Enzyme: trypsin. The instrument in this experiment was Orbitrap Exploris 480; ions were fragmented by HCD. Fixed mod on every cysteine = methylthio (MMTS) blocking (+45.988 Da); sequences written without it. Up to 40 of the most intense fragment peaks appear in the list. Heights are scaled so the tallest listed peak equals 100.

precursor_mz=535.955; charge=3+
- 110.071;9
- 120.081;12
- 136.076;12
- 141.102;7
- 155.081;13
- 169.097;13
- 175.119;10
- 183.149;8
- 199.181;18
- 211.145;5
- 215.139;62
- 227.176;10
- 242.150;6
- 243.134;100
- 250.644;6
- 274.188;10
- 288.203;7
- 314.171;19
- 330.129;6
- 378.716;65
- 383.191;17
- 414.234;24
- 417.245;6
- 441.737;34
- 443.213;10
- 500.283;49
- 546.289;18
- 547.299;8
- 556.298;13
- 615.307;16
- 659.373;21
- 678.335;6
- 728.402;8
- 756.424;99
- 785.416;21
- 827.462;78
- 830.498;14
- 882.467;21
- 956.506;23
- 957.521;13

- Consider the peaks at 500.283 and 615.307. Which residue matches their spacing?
  The spacing comes out at 115.024. That corresponds to aspartate (D), residue mass 115.027.

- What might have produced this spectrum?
  IIEEAPAPGIDPEVR, confident, 99%

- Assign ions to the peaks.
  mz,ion
175.119,y1
199.181,a2
227.176,b2
250.644,y4 2+
274.188,y2
330.129,int EEA
383.191,int PGID
441.737,y8 2+
443.213,int IEEA
500.283,y4
556.298,b5
615.307,y5
785.416,y7
882.467,y8